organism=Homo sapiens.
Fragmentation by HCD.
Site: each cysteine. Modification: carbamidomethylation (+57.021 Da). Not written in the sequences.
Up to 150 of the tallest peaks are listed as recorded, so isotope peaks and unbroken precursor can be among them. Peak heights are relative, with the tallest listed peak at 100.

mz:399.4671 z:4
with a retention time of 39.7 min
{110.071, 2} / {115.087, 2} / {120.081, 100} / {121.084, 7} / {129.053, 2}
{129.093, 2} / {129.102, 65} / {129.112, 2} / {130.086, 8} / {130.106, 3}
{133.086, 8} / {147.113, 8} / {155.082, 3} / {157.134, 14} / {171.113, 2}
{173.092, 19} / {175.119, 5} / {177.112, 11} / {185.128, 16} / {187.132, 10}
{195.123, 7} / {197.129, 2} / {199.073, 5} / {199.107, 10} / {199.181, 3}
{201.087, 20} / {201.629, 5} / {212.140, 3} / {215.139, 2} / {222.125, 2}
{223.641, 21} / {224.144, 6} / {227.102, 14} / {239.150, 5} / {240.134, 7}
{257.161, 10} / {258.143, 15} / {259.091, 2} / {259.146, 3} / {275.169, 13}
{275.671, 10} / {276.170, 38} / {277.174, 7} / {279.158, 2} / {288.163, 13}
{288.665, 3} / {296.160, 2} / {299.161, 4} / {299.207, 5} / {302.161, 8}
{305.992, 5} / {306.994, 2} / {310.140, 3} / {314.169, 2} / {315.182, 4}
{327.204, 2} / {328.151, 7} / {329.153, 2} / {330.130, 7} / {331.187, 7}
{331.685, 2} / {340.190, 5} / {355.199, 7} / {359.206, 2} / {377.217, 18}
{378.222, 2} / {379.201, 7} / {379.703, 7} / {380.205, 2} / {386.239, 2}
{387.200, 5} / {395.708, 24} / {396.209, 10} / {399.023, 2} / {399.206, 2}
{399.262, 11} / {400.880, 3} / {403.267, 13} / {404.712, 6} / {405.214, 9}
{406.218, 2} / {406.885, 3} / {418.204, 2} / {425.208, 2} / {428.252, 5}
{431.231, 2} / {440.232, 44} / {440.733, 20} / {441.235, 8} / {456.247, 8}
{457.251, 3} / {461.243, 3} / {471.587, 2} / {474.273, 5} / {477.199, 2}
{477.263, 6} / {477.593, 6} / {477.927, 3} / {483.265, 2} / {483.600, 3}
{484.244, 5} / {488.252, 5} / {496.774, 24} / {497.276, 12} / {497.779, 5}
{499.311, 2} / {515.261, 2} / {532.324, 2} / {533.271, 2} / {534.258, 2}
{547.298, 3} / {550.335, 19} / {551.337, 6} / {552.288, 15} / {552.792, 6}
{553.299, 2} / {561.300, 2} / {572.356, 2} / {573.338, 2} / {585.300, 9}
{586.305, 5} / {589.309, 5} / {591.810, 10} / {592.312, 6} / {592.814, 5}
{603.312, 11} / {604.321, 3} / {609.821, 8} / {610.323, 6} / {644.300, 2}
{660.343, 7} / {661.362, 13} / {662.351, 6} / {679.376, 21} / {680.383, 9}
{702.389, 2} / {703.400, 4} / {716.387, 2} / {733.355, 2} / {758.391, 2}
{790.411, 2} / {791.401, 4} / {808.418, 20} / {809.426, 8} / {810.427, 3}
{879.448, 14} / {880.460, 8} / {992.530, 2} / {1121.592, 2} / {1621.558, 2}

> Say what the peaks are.
120.08 = Imm-F, 121.08 = Imm-F iso1, 129.10 = y1-H2O, 130.09 = y1-NH3, 130.11 = y1-H2O iso1, 147.11 = y1, 157.13 = internal LA-CO, 171.11 = internal TP-CO, 173.09 = internal AE-CO, 185.13 = internal LA, 199.11 = internal TP, 201.09 = internal AE, 227.10 = internal PE, 257.16 = y2-H2O, 258.14 = y2-NH3, 259.09 = internal EE, 259.15 = y2-NH3 iso1, 275.17 = y2, 276.17 = b2, 277.17 = b2 iso1, 296.16 = internal ELA-H2O, 302.16 = b5²⁺, 310.14 = internal TPE-H2O, 314.17 = internal ELA, 327.20 = internal KTP, 328.15 = internal TPE, 329.15 = internal TPE iso1, 330.13 = internal AEE, 331.19 = y5-H2O²⁺, 331.69 = y5-H2O²⁺ iso1, 340.19 = y5²⁺, 359.21 = b3-H2O, 377.22 = b3, 378.22 = b3 iso1, 386.24 = y3-NH3, 387.20 = internal EFK-H2O, 395.71 = y6-H2O²⁺, 396.21 = y6-H2O²⁺ iso1, 403.27 = y3, 404.71 = y6²⁺, 405.21 = internal EFK, 406.22 = internal EFK iso1, 406.89 = y10³⁺, 431.23 = y7-H2O²⁺, 440.23 = y7²⁺, 440.73 = y7²⁺ iso1, 441.24 = internal TPEL, 456.25 = internal KTPE, 457.25 = internal KTPE iso1, 474.27 = b4, 477.20 = internal AEEF, 483.27 = y12³⁺, 483.60 = y12³⁺ iso1, 496.77 = y8²⁺, 497.28 = y8²⁺ iso1, 497.78 = y8²⁺ iso2, 532.32 = y4-H2O, 533.27 = internal EFKQ, 534.26 = internal EEFK, 550.34 = y4, 551.34 = y4 iso1, 552.29 = y9-H2O²⁺, 552.79 = y9-H2O²⁺ iso1, 553.30 = y9-H2O²⁺ iso2, 561.30 = y9²⁺, 585.30 = b5-H2O, 586.31 = b5-H2O iso1, 603.31 = b5, 604.32 = b5 iso1, 609.82 = y10²⁺, 610.32 = y10²⁺ iso1, 660.34 = y11²⁺, 661.36 = y5-H2O, 662.35 = y5-NH3, 679.38 = y5, 680.38 = y5 iso1, 790.41 = y6-H2O, 791.40 = y6-NH3, 808.42 = y6, 809.43 = y6 iso1, 810.43 = y6 iso2, 879.45 = y7, 992.53 = y8, 1121.59 = y9

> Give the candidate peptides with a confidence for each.
FKTPELAEEFKQK, 99%

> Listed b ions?
b2, b3, b4 and b5.

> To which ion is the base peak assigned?
The peak at m/z 120.081 belongs to Imm-F, i.e. the immonium ion of phenylalanine.

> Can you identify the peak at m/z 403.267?
What appears at m/z 403.267 is y3, namely the last 3 residues (KQK), charge 1+.